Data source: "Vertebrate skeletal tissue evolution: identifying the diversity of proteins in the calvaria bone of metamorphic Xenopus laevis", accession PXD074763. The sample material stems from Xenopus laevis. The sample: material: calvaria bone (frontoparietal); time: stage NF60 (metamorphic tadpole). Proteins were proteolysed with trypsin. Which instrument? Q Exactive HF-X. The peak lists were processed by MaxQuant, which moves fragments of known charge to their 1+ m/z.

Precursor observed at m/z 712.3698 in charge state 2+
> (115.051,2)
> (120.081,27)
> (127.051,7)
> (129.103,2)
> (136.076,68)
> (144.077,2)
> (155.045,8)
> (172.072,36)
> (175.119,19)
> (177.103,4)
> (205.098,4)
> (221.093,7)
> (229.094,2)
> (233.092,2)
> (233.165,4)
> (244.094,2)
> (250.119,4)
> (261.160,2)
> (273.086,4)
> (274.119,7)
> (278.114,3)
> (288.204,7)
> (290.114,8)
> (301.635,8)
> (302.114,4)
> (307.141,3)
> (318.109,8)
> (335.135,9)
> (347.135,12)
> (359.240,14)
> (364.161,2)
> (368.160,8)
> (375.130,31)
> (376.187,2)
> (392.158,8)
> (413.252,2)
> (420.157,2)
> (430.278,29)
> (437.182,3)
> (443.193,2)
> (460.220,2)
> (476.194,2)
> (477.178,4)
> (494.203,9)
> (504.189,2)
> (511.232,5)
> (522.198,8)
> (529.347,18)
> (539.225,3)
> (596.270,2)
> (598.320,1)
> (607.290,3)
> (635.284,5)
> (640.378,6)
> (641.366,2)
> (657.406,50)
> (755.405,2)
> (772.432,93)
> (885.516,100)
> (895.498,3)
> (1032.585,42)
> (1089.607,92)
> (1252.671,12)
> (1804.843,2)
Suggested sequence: GNYGFLDQVAALR [0.99]
Calculated mass: 1422.7256 Da
Error: -0.4 ppm
Matched intensity: 89%
Bond coverage: 11 of 12
Precursor neutral mass: 1422.725 Da
Peaks accounted for:
120.081 → immonium F
136.076 → immonium Y
144.077 → a2
155.045 → b2-NH3
172.072 → b2
175.119 → y1
177.103 → internal GF-CO
205.098 → internal GF
221.093 → internal YG
233.165 → internal FL-CO
244.094 → internal DQ
250.119 → internal NY-CO
261.160 → internal FL
278.114 → internal NY
288.204 → y2
307.141 → a3
318.109 → b3-NH3
335.135 → b3
359.240 → y3
364.161 → a4
368.160 → internal YGF
375.130 → b4-NH3
376.187 → internal FLD
392.158 → b4
413.252 → y4-NH3
430.278 → y4
511.232 → a5
522.198 → b5-NH3
529.347 → y5
539.225 → b5
635.284 → b6-NH3
640.378 → y6-NH3
657.406 → y6
755.405 → y7-NH3
772.432 → y7
885.516 → y8
1032.585 → y9
1089.607 → y10
1252.671 → y11